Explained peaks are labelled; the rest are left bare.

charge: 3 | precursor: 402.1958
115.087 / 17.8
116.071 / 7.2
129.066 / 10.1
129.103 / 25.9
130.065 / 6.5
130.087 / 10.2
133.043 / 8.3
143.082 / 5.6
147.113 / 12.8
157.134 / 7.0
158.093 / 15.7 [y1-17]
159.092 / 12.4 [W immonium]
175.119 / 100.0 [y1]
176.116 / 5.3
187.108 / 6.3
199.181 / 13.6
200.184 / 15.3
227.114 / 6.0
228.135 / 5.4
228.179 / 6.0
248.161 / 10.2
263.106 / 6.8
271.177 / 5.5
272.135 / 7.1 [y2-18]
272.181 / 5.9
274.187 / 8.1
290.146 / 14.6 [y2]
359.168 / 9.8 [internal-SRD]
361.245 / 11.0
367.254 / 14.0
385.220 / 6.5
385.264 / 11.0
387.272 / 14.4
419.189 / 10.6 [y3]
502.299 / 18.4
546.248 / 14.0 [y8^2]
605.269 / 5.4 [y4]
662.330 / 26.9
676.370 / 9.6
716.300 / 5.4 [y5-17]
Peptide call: LSRDQWEDR
Match probability: 99%
Other candidates: none
Chemical formula: C50H77N17O18
Theoretical neutral mass: 1203.5632 Da
Precursor mass error: +1.9 ppm
Cleavages seen: 5 of 8
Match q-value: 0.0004
Protein: Ezrin (Ezr, P26040)
Position in protein: 163-171
Species: Mus musculus
Residues whose order the peaks leave open: S2-Q5

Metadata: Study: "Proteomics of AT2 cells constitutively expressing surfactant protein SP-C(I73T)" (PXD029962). Sampled organism(s): Mus musculus. Conditions of this sample: strain: C57BL/6J; material: isolated lung alveolar type 2 cells; genotype: wild type (WT/CreERT). Cleavage enzyme: trypsin. Acquisition: HCD on Q Exactive HF.